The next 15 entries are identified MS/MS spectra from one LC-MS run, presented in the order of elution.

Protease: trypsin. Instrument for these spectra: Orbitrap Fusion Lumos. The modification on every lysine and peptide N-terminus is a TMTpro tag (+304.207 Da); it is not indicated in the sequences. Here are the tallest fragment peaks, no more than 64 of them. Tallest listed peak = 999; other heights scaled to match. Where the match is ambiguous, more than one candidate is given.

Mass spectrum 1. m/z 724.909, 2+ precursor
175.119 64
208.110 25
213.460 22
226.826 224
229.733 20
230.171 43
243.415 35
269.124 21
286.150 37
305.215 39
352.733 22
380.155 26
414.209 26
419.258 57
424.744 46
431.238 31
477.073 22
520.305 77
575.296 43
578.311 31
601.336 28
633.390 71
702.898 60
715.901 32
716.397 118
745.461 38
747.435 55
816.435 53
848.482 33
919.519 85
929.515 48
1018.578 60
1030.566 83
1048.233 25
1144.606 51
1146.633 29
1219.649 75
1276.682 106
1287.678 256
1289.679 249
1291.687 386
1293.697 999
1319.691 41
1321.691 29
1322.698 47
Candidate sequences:
- NTINTAVQQR [high]
Chemical formula: C54[13C]7H106N18[15N]2O20 | Calculated mass: 1447.8068 Da | Backbone bonds with an ion: 9 of 9 | Order taken from the database: none
What each peak is:
- y1, 175.119
- y2-NH3, 286.150
- cleaved tag, 305.215
- y3-NH3, 414.209
- b1, 419.258
- y3, 431.238
- b2, 520.305
- y5, 601.336
- b3, 633.390
- precursor-H2O++, 715.901
- precursor-NH3++, 716.397
- b4, 747.435
- y7, 816.435
- b5, 848.482
- b6, 919.519
- y8, 929.515
- b7, 1018.578
- y9, 1030.566
- b8, 1146.633

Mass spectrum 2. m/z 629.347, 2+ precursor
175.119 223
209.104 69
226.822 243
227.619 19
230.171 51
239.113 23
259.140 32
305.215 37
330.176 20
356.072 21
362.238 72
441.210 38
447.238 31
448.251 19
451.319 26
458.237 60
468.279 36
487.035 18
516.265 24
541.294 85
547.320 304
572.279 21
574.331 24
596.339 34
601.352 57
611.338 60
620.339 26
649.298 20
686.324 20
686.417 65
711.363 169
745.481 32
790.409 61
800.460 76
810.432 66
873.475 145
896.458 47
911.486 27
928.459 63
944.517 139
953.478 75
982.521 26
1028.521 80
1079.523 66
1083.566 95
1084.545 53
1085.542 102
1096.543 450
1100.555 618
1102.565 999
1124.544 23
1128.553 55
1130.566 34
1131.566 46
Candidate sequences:
- GPLNNPADR [fairly high]
Chemical formula: C47[13C]7H89N15[15N]2O17 | Calculated mass: 1256.6798 Da | Backbone bonds with an ion: 5 of 8 | Order taken from the database: P2-L3, P6-D8
What each peak is:
- y1, 175.119
- cleaved tag, 305.215
- b1, 362.238
- y4-NH3, 441.210
- y4, 458.237
- y5, 572.279
- precursor-H2O++, 620.339
- y6, 686.324
- b4, 686.417
- b5, 800.460
- y8, 896.458

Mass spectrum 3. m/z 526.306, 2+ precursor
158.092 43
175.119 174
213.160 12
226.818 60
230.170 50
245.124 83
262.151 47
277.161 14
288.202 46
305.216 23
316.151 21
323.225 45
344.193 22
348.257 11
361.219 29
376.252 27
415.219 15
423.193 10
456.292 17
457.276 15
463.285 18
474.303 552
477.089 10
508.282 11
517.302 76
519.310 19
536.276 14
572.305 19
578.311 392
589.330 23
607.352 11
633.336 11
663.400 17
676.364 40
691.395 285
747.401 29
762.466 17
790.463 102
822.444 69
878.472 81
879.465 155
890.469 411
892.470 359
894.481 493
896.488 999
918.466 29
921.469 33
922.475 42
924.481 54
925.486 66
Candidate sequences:
- ASDLVSR [high]
Chemical formula: C38[13C]7H79N11[15N]2O15 | Calculated mass: 1050.5994 Da | Backbone bonds with an ion: 6 of 6 | Order taken from the database: none
What each peak is:
- y1-NH3, 158.092
- y1, 175.119
- y2-NH3, 245.124
- y2, 262.151
- cleaved tag, 305.216
- internal SDL, 316.151
- y3-NH3, 344.193
- a1, 348.257
- y3, 361.219
- b1, 376.252
- internal SDLV, 415.219
- y4-H2O, 456.292
- y4-NH3, 457.276
- b2, 463.285
- y4, 474.303
- precursor-H2O++, 517.302
- y5-NH3, 572.305
- b3, 578.311
- y5, 589.330
- a4, 663.400
- y6, 676.364
- b4, 691.395
- a5, 762.466
- b5, 790.463

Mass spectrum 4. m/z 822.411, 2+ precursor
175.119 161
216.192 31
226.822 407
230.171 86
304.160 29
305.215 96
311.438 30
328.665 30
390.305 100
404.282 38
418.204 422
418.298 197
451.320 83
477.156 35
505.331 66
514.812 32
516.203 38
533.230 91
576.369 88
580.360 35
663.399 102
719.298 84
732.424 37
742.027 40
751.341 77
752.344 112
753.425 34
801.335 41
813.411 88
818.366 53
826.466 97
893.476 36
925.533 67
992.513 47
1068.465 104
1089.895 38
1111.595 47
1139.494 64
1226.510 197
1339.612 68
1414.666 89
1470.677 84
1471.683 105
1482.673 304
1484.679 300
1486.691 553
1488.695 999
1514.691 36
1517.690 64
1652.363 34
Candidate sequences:
- LSASYVGEDNER [high]
Chemical formula: C63[13C]7H111N17[15N]2O26 | Calculated mass: 1642.8123 Da | Backbone bonds with an ion: 10 of 11 | Order taken from the database: G7-E8
What each peak is:
- y1, 175.119
- y2, 304.160
- cleaved tag, 305.215
- a1, 390.305
- y3, 418.204
- b1, 418.298
- b2, 505.331
- y4-NH3, 516.203
- y4, 533.230
- b3, 576.369
- b4, 663.399
- y6, 719.298
- y7-NH3, 801.335
- precursor-H2O++, 813.411
- y7, 818.366
- b5, 826.466
- b6, 925.533
- y9, 1068.465
- b8, 1111.595
- y10, 1139.494

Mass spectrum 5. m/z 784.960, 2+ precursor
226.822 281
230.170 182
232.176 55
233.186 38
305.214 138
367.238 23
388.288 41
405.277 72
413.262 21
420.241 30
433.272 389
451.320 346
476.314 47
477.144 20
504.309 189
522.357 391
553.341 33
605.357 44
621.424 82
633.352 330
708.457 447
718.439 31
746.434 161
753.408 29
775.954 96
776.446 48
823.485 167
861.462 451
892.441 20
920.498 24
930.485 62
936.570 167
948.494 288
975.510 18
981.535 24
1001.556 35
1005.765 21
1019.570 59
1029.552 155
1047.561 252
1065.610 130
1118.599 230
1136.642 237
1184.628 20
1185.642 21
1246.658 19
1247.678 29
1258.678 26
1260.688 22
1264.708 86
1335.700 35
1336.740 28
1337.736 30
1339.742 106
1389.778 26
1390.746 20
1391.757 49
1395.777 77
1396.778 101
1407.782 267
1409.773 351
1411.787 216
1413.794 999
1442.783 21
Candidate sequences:
- QAELDSVAK [high]
Chemical formula: C56[13C]14H119N13[15N]4O22 | Calculated mass: 1567.9067 Da | Backbone bonds with an ion: 8 of 8 | Order taken from the database: none
What each peak is:
- cleaved tag, 305.214
- a1, 405.277
- b1, 433.272
- y1, 451.320
- a2, 476.314
- b2, 504.309
- y2, 522.357
- a3, 605.357
- y3, 621.424
- b3, 633.352
- y4, 708.457
- a4, 718.439
- b4, 746.434
- precursor-H2O++, 775.954
- precursor-NH3++, 776.446
- y5, 823.485
- b5, 861.462
- a6, 920.498
- b6-H2O, 930.485
- y6, 936.570
- b6, 948.494
- a7, 1019.570
- b7-H2O, 1029.552
- b7, 1047.561
- y7, 1065.610
- b8, 1118.599
- y8, 1136.642

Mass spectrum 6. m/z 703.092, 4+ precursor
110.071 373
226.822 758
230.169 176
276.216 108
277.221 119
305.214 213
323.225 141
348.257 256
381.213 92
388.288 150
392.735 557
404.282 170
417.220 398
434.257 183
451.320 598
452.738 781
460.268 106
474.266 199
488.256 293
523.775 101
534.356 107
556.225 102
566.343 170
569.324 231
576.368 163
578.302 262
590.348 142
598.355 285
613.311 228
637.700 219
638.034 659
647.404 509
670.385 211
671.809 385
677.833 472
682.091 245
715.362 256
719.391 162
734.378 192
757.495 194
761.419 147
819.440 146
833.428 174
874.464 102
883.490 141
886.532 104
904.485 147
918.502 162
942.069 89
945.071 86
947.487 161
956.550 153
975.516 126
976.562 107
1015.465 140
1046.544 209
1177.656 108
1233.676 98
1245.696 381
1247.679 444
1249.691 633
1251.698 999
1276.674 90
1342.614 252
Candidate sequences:
- LASAHYYDELPTEGNEHGQAFR [high]
Chemical formula: C118[13C]7H182N32[15N]2O40 | Calculated mass: 2808.3428 Da | Backbone bonds with an ion: 11 of 21 | Order taken from the database: L1-S3, Y7-D8, P11-T12, G14-E16, G18-R22
What each peak is:
- Imm-H, 110.071
- cleaved tag, 305.214
- b5++, 392.735
- b6++, 474.266
- b3, 576.368
- y5, 578.302
- b8++, 613.311
- b4, 647.404
- y12++, 671.809
- b9++, 677.833
- y6, 715.362
- b10++, 734.378
- b12++, 833.428
- y9, 1015.465
- y12, 1342.614

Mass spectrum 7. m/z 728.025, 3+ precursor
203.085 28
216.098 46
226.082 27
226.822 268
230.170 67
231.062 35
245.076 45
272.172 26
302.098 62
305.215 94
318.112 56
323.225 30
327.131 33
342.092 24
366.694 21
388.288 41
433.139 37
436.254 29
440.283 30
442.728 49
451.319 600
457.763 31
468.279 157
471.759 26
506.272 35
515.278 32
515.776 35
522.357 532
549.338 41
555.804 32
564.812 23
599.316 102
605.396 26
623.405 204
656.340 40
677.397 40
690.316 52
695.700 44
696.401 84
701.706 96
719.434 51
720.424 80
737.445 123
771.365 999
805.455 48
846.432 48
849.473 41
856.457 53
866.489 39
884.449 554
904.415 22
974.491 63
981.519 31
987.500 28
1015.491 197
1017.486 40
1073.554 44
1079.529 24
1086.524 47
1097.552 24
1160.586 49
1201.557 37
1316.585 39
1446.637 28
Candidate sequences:
- YMGDIMADDENTAK [high]
Chemical formula: C80[13C]14H150N18[15N]4O32S2 | Calculated mass: 2181.0579 Da | Backbone bonds with an ion: 13 of 13 | Order taken from the database: none
What each peak is:
- internal MA, 203.085
- internal NT, 216.098
- internal DD, 231.062
- internal DE, 245.076
- internal ADD, 302.098
- cleaved tag, 305.215
- internal MAD, 318.112
- internal MADD, 433.139
- a1, 440.283
- y1, 451.319
- b1, 468.279
- y2, 522.357
- b2, 599.316
- y3-H2O, 605.396
- y3, 623.405
- b3, 656.340
- y4-H2O, 719.434
- y4-NH3, 720.424
- y4, 737.445
- b4, 771.365
- y5-NH3, 849.473
- a5, 856.457
- y5, 866.489
- b5, 884.449
- y6, 981.519
- a6, 987.500
- b6, 1015.491
- y7-NH3, 1079.529
- b7, 1086.524
- b8, 1201.557
- b9, 1316.585

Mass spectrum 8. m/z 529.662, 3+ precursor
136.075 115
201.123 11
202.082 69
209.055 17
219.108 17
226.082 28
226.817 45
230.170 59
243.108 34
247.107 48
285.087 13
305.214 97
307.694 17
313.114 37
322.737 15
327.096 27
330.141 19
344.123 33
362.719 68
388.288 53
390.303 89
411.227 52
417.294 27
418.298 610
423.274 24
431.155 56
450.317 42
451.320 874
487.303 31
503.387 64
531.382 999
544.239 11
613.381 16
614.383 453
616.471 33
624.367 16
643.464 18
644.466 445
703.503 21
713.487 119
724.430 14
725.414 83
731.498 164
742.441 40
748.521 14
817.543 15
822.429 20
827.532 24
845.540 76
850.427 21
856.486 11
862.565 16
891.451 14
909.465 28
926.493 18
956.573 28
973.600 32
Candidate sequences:
- LILSNQYK [high]
Chemical formula: C61[13C]14H125N13[15N]4O19 | Calculated mass: 1585.9689 Da | Backbone bonds with an ion: 7 of 7 | Order taken from the database: none
What each peak is:
- Imm-Y, 136.075
- internal LS, 201.123
- internal SN, 202.082
- internal NQ, 243.108
- cleaved tag, 305.214
- y2++, 307.694
- internal SNQ, 330.141
- a1, 390.303
- b1, 418.298
- y1, 451.320
- a2, 503.387
- b2, 531.382
- y2, 614.383
- a3, 616.471
- b3, 644.466
- a4, 703.503
- b4-H2O, 713.487
- y3-H2O, 724.430
- y3-NH3, 725.414
- b4, 731.498
- y3, 742.441
- a5, 817.543
- b5-H2O, 827.532
- b5, 845.540
- y4, 856.486
- y5-NH3, 926.493
- b6-NH3, 956.573
- b6, 973.600

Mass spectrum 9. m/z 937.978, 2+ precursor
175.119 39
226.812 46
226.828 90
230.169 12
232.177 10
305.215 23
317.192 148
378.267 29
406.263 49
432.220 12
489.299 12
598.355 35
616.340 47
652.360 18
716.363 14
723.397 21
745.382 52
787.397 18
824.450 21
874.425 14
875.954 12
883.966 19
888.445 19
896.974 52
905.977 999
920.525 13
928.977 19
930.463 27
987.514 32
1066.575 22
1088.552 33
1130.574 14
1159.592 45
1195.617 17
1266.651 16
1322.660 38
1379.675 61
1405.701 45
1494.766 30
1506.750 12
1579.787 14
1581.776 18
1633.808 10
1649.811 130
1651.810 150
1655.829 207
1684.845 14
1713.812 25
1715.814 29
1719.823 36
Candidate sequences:
- TM[+15.9949]YATLEEAIDAAR [high]
Chemical formula: C74[13C]7H132N18[15N]2O28S | Calculated mass: 1873.9416 Da | Backbone bonds with an ion: 11 of 13 | Order taken from the database: A9-I10
What each peak is:
- y1, 175.119
- cleaved tag, 305.215
- y3, 317.192
- a1, 378.267
- b1, 406.263
- y4, 432.220
- b2-CH4SO, 489.299
- y6, 616.340
- b3-CH4SO, 652.360
- b3, 716.363
- b4-CH4SO, 723.397
- y7, 745.382
- b4, 787.397
- b5-CH4SO, 824.450
- y8, 874.425
- b5, 888.445
- precursor-CH4SO++, 905.977
- precursor-H2O++, 928.977
- y9, 987.514
- b7-CH4SO, 1066.575
- y10, 1088.552
- b7, 1130.574
- y11, 1159.592
- b8-CH4SO, 1195.617
- b9-CH4SO, 1266.651
- y12, 1322.660
- y13-CH4SO, 1405.701
- b11-CH4SO, 1494.766

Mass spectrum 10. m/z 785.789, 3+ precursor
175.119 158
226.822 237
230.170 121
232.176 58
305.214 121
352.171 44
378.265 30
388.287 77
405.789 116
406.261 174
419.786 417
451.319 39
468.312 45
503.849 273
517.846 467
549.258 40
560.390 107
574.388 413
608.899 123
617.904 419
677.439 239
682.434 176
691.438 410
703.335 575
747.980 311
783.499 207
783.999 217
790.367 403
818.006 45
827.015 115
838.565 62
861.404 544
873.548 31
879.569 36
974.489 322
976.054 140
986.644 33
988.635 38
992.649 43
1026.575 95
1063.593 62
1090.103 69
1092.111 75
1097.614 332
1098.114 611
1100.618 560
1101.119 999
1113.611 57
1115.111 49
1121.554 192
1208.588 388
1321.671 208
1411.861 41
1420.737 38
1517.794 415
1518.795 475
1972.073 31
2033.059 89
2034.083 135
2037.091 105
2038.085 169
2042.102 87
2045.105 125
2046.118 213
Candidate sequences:
- TKPVLSFLASPGGTSER [high]
Chemical formula: C93[13C]14H177N23[15N]4O31 | Calculated mass: 2354.3455 Da | Backbone bonds with an ion: 12 of 16 | Order taken from the database: P11-G12, G13-E16
What each peak is:
- y1, 175.119
- cleaved tag, 305.214
- y7++, 352.171
- a1, 378.265
- b1, 406.261
- b2++, 419.786
- b3++, 468.312
- b4++, 517.846
- y5, 549.258
- b5++, 574.388
- b6-H2O++, 608.899
- b6++, 617.904
- b7-H2O++, 682.434
- b7++, 691.438
- y7, 703.335
- b8++, 747.980
- b9++, 783.499
- b9++ 13C, 783.999
- y8, 790.367
- b10-H2O++, 818.006
- b10++, 827.015
- b2, 838.565
- y9, 861.404
- y10, 974.489
- y11, 1121.554
- y12, 1208.588
- y13, 1321.671
- y14, 1420.737
- y15, 1517.794
- y15 13C, 1518.795

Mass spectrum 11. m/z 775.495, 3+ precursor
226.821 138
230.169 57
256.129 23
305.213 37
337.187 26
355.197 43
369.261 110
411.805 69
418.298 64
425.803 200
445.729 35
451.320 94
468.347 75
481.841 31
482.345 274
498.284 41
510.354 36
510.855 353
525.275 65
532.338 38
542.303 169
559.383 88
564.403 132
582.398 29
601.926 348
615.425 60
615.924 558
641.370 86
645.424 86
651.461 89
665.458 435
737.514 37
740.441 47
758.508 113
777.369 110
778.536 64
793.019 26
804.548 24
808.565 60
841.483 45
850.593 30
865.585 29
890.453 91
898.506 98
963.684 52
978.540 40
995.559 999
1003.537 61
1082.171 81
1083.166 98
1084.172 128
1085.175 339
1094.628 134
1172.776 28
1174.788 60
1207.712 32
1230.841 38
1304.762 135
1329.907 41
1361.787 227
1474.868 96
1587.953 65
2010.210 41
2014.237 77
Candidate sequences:
- KLLGPIVPGTVVPNGVR [high]
Chemical formula: C95[13C]14H188N24[15N]4O26 | Calculated mass: 2323.4601 Da | Backbone bonds with an ion: 12 of 16 | Order taken from the database: P13-R17
What each peak is:
- internal PGT, 256.129
- cleaved tag, 305.213
- internal VPGT, 355.197
- b1++, 369.261
- b2++, 425.803
- b3++, 482.345
- y10++, 498.284
- b4++, 510.855
- y5-NH3, 525.275
- y5, 542.303
- b5++, 559.383
- b6++, 615.924
- y6, 641.370
- b7++, 665.458
- b1, 737.514
- y7, 740.441
- b10++, 793.019
- y8, 841.483
- b2, 850.593
- y9, 898.506
- b3, 963.684
- y10-NH3, 978.540
- y10, 995.559
- y11, 1094.628
- y12, 1207.712
- b6, 1230.841
- y13, 1304.762
- b7, 1329.907
- y14, 1361.787
- y15, 1474.868
- y16, 1587.953

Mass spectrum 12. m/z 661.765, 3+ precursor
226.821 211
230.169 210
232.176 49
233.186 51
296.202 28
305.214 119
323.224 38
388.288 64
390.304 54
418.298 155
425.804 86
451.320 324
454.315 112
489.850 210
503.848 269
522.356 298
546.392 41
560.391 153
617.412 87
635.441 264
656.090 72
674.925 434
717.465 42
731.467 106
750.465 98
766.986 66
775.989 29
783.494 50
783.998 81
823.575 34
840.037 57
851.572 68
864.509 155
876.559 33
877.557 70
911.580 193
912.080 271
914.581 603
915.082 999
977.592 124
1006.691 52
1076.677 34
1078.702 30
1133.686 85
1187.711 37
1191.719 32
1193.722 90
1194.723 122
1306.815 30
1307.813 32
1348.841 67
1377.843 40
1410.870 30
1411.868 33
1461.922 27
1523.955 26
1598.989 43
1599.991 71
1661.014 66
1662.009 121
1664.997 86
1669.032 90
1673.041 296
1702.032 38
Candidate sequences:
- LKGVLNDLAK [high]
Chemical formula: C72[13C]21H162N16[15N]6O23 | Calculated mass: 1982.2710 Da | Backbone bonds with an ion: 9 of 9 | Order taken from the database: none
What each peak is:
- cleaved tag, 305.214
- a1, 390.304
- b1, 418.298
- b2++, 425.804
- y1, 451.320
- b3++, 454.315
- b4++, 503.848
- y2, 522.356
- b5++, 560.391
- b6++, 617.412
- y3, 635.441
- precursor-NH3+++, 656.090
- b7++, 674.925
- b8++, 731.467
- y4, 750.465
- b9++, 766.986
- y9++, 783.494
- y9++ 13C, 783.998
- y5, 864.509
- y6, 977.592
- b4, 1006.691
- y8, 1133.686
- b7, 1348.841
- b8, 1461.922

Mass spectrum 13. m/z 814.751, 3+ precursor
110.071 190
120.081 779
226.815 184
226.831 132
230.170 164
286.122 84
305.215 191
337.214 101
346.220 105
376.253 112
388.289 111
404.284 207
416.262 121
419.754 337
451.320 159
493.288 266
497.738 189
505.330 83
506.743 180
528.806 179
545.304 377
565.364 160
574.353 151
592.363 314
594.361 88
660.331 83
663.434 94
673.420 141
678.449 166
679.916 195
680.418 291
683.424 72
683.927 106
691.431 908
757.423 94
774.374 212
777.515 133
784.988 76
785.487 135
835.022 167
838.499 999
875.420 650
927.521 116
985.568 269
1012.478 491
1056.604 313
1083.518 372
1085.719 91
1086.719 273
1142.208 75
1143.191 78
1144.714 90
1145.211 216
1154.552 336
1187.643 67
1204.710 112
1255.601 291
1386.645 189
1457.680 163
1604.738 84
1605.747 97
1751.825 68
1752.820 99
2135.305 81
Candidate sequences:
- VTSVFFAMTAAHTNDELQR [high]
Chemical formula: C101[13C]7H169N27[15N]2O33S | Calculated mass: 2441.2334 Da | Backbone bonds with an ion: 16 of 18 | Order taken from the database: L17-R19
What each peak is:
- Imm-H, 110.071
- Imm-F, 120.081
- cleaved tag, 305.215
- b1, 404.284
- y3, 416.262
- y8-H2O++, 497.738
- b2, 505.330
- y8++, 506.743
- y4, 545.304
- b3-H2O, 574.353
- b3, 592.363
- y5, 660.331
- a4, 663.434
- b4-H2O, 673.420
- b4, 691.431
- y6, 774.374
- b5, 838.499
- y7, 875.420
- b6, 985.568
- y8, 1012.478
- b7, 1056.604
- y9, 1083.518
- y10, 1154.552
- b8, 1187.643
- y11, 1255.601
- y12, 1386.645
- y13, 1457.680
- y14, 1604.738
- y14 13C, 1605.747
- y15, 1751.825
- y15 13C, 1752.820

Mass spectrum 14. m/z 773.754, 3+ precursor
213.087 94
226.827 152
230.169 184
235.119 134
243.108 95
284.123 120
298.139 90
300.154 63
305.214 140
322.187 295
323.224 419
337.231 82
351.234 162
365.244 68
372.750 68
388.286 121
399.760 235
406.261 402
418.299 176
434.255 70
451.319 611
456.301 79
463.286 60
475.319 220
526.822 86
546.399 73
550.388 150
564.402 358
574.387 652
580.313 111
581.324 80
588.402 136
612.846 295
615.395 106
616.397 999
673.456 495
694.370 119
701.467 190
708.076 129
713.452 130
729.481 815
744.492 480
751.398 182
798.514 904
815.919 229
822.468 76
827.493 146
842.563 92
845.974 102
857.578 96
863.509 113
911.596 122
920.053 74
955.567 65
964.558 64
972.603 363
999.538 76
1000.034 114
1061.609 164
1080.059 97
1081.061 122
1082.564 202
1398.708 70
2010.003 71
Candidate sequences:
- EFIQVAEEAEKDFR [fairly high]
Chemical formula: C92[13C]14H165N21[15N]4O32 | Calculated mass: 2318.2404 Da | Backbone bonds with an ion: 5 of 13 | Order taken from the database: I3-Q4, A6-D12, F13-R14
What each peak is:
- cleaved tag, 305.214
- y2, 322.187
- a1, 406.261
- b1, 434.255
- y12+++, 580.313
- b2, 581.324
- b4, 822.468
- b12++, 999.538
- b12++ 13C, 1000.034
- y9, 1398.708
Likely also present: TPLIISGPAESSTDKYYAVNQIIPHLK (5+, m/z 774.45): y1 451.319, y2 564.402, b3 616.397, b4 729.481, y4 798.514, b5 842.563, y5 911.596

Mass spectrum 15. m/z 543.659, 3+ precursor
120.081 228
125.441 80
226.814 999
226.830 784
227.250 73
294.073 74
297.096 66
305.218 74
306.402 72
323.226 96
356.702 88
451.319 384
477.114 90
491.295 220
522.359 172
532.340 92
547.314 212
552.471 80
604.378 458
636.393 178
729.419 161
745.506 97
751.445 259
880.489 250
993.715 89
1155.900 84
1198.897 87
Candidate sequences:
- WLFELNAK [high]
Chemical formula: C66[13C]14H123N13[15N]4O18 | Calculated mass: 1627.9583 Da | Backbone bonds with an ion: 7 of 7 | Order taken from the database: none
What each peak is:
- Imm-F, 120.081
- y1, 451.319
- b1, 491.295
- y2, 522.359
- b2, 604.378
- y3, 636.393
- b3, 751.445
- b4, 880.489